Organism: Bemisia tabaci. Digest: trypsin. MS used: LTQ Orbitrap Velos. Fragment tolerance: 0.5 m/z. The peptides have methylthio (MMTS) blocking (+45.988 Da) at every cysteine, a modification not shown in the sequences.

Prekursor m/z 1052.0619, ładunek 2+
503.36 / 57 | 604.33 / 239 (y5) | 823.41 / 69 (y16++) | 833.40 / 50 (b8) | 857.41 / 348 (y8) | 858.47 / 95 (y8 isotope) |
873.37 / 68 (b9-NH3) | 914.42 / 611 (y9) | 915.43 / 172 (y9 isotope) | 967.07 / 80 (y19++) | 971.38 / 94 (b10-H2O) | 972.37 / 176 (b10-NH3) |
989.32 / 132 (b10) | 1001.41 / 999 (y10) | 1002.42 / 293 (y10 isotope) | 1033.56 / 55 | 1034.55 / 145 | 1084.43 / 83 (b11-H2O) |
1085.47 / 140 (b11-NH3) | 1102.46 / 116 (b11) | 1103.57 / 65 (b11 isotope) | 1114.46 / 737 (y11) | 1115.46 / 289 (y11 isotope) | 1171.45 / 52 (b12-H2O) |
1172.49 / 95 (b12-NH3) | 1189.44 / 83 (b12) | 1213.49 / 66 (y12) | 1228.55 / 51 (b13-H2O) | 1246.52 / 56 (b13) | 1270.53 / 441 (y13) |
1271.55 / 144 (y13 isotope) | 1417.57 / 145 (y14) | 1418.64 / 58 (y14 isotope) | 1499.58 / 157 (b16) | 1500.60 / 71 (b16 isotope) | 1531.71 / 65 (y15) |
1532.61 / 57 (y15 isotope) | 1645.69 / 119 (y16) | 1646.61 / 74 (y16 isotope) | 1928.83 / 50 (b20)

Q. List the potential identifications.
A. AVSSINNFGVISGPGVTTQVR
Match confidence: 99%

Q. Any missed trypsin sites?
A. No missed cleavages.

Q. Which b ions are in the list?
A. b8, b10, b11, b12, b13, b16 and b20.